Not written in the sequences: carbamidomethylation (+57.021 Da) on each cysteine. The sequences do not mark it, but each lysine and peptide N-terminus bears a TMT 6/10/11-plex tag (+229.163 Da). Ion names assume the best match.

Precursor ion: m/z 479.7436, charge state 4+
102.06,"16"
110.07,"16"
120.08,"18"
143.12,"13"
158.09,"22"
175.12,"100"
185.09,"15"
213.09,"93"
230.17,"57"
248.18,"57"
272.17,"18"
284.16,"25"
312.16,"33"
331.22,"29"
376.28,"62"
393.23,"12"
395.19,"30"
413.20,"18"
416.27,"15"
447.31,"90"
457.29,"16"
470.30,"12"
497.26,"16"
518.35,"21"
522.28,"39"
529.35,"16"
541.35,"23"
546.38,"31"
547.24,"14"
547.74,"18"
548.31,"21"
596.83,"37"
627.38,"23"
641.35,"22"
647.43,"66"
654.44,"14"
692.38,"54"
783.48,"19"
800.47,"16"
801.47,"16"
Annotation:
175.12: y1
497.26: y4
393.23: b1
522.28: b2
692.38: b4
158.09: y1-NH3
547.24: y9-H2O++
547.74: y9-NH3++
102.06: imm(E)
110.07: imm(H)
230.17: intact tag
First choice: YELGLQQNEDANHR
Posterior probability: 90%
Mods: only the fixed ones
Chemical formula: C78[13C]4H127N24[15N]O28
Theoretical neutral mass: 1914.9387 Da
Precursor mass error: +3.4 ppm
Share of listed intensity explained: 29%
Observed mass: 1914.945 Da

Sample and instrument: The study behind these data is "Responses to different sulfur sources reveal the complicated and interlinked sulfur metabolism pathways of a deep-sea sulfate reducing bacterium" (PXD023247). The sample originates from Oceanidesulfovibrio marinus. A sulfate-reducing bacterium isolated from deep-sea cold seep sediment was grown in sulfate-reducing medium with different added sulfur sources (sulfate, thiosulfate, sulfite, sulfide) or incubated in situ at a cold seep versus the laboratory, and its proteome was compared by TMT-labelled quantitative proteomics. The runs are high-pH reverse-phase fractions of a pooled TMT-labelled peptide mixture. Sample conditions: run type: fraction series; strain: CS1; material: cells. Proteins were subjected to digestion with trypsin. The peptide ions were fragmented by HCD; the mass spectrometer was Q Exactive Plus.